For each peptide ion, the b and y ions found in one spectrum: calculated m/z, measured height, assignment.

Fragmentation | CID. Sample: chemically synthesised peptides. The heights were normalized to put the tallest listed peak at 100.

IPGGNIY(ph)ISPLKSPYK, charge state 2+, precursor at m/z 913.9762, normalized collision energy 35
310.176 3 y(2)
325.187 1 b(4)
407.229 22 y(3)
439.230 9 b(5)
460.266 1 y(8)²⁺
494.261 28 y(4)
516.808 1 y(9)²⁺
552.314 6 b(6)
622.356 9 y(5)
638.323 2 y(10)²⁺
667.349 2 b(12)²⁺
694.865 2 y(11)²⁺
710.865 5 b(13)²⁺
735.440 3 y(6)
751.886 4 y(12)²⁺
780.397 11 y(13)²⁺
795.344 21 b(7)
808.908 100 y(14)²⁺
832.493 37 y(7)
840.923 9 b(15)²⁺
857.434 51 y(15)²⁺
919.525 9 y(8)
995.460 14 b(9)
1032.609 14 y(9)
1092.513 2 b(10)
1205.597 11 b(11)
1275.638 16 y(10)
1333.692 18 b(12)
1388.723 5 y(11)
1420.724 4 b(13)
1502.766 2 y(12)
1559.787 1 y(13)
1616.808 5 y(14)
1680.840 1 b(15)

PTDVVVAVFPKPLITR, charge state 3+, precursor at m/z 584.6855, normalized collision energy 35
199.108 7 b(2)
314.135 15 b(3)
364.245 1 y(6)²⁺
413.203 27 b(4)
486.305 21 y(8)²⁺
535.840 7 y(9)²⁺
571.358 10 y(10)²⁺
599.388 23 y(5)
611.340 4 b(6)
620.892 30 y(11)²⁺
670.427 45 y(12)²⁺
682.377 8 b(7)
719.961 46 y(13)²⁺
727.482 3 y(6)
777.474 100 y(14)²⁺
781.445 8 b(8)
824.535 41 y(7)
827.998 61 y(15)²⁺
928.514 3 b(9)
971.604 15 y(8)
1070.672 4 y(9)
1141.709 4 y(10)

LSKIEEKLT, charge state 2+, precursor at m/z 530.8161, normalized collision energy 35
201.123 1 b(2)
233.150 3 y(2)
329.218 2 b(3)
361.245 1 y(3)
414.745 5 b(7)²⁺
430.758 11 y(7)²⁺
442.302 4 b(4)
471.287 100 b(8)²⁺
474.274 6 y(8)²⁺
490.287 5 y(4)
571.345 3 b(5)
619.330 5 y(5)
700.388 2 b(6)
732.414 7 y(6)
828.483 9 b(7)
860.509 1 y(7)
941.567 4 b(8)

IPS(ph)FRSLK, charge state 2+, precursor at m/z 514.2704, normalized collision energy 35
211.144 5 b(2)
325.703 2 y(5)²⁺
347.229 2 y(3)
378.142 2 b(3)
409.202 100 y(6)²⁺
441.218 2 b(7)²⁺
457.728 47 y(7)²⁺
503.330 3 y(4)
650.398 7 y(5)
681.312 1 b(5)
817.397 10 y(6)
881.428 4 b(7)
914.450 2 y(7)

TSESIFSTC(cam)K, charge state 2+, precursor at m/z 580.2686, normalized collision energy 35
189.087 8 b(2)
307.143 7 y(2)
318.130 6 b(3)
405.162 7 b(4)
408.191 16 y(3)
486.229 11 y(8)²⁺
495.223 50 y(4)
518.246 16 b(5)
529.745 4 y(9)²⁺
642.292 100 y(5)
665.314 8 b(6)
752.346 2 b(7)
755.376 19 y(6)
842.408 39 y(7)
853.394 1 b(8)
971.450 35 y(8)
1013.424 4 b(9)

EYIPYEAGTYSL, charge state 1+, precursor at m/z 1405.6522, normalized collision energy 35
611.304 5 y(6)
740.346 6 y(7)
795.356 5 b(6)
866.393 8 b(7)
923.415 3 b(8)
1000.462 100 y(9)
1024.462 11 b(9)
1113.546 15 y(10)
1187.526 52 b(10)
1274.558 21 b(11)

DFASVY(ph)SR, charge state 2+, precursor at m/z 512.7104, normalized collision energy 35
175.119 6 y(1)
262.151 7 y(2)
263.103 55 b(2)
302.628 2 y(4)²⁺
334.140 52 b(3)
346.144 2 y(5)²⁺
381.663 19 y(6)²⁺
421.172 29 b(4)
455.197 4 y(7)²⁺
505.181 90 y(3)
520.240 6 b(5)
604.249 45 y(4)
691.281 100 y(5)
762.318 77 y(6)
763.270 17 b(6)
850.302 2 b(7)

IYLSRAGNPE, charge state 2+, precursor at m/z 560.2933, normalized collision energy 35
245.113 64 y(2)
277.155 24 b(2)
322.162 3 y(6)²⁺
352.708 1 b(6)²⁺
359.156 8 y(3)
365.678 2 y(7)²⁺
381.219 3 b(7)²⁺
390.239 8 b(3)
416.178 6 y(4)
422.220 9 y(8)²⁺
438.240 2 b(8)²⁺
477.271 14 b(4)
486.767 27 b(9)²⁺
487.215 41 y(5)
503.751 22 y(9)²⁺
633.372 19 b(5)
643.316 10 y(6)
704.409 10 b(6)
730.348 30 y(7)
761.430 18 b(7)
843.432 63 y(8)
875.473 100 b(8)
972.526 9 b(9)
1006.495 5 y(9)